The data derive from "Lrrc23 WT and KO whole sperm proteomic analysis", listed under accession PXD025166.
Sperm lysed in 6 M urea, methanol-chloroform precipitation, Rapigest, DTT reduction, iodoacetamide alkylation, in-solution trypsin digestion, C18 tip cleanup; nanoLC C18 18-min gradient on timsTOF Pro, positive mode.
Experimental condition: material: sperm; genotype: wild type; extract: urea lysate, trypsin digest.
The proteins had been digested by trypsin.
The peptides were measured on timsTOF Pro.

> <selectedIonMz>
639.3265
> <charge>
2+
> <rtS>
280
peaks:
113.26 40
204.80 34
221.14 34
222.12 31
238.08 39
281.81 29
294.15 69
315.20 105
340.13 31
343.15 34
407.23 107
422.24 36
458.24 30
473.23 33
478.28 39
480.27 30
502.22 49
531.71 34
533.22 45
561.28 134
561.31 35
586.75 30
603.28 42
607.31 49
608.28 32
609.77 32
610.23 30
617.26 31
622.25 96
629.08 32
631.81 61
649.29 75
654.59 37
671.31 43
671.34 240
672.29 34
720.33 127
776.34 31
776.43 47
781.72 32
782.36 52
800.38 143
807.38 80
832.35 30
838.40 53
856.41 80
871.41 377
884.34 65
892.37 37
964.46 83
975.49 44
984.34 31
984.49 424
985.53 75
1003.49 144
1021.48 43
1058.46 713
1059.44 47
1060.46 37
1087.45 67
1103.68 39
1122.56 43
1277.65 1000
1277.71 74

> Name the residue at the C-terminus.
Residue: lysine (K).

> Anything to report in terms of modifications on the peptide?
Modified: yes (carbamidomethylation on the N-terminus).

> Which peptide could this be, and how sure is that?
(+57.02)-VHLAEPSGDPAK
Confidence: probable

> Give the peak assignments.
| m/z | ion |
|---|---|
| 315.20 | y3 |
| 671.34 | y7 |
| 800.38 | y8 |
| 871.41 | y9 |
| 984.49 | y10 |
| 561.28 | y11++ |
| 294.15 | b2 |
| 407.23 | b3 |
| 478.28 | b4 |
| 607.31 | b5 |
| 782.36 | y8-H2O |
| 473.23 | b9-H2O++ |
| 1277.65 | precursor |

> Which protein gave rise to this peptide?
14 kDa phosphohistidine phosphatase (Phpt1, Q9DAK9), residues 26 to 37.

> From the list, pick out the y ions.
y3, y7, y8, y9, y10 and y11.

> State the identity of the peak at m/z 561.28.
The identity of the m/z 561.28 peak is y11++: the last 11 residues (HLAEPSGDPAK), charge 2+.

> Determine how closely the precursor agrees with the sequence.
A theoretical m/z of 639.3279 puts the error at -2.1 ppm.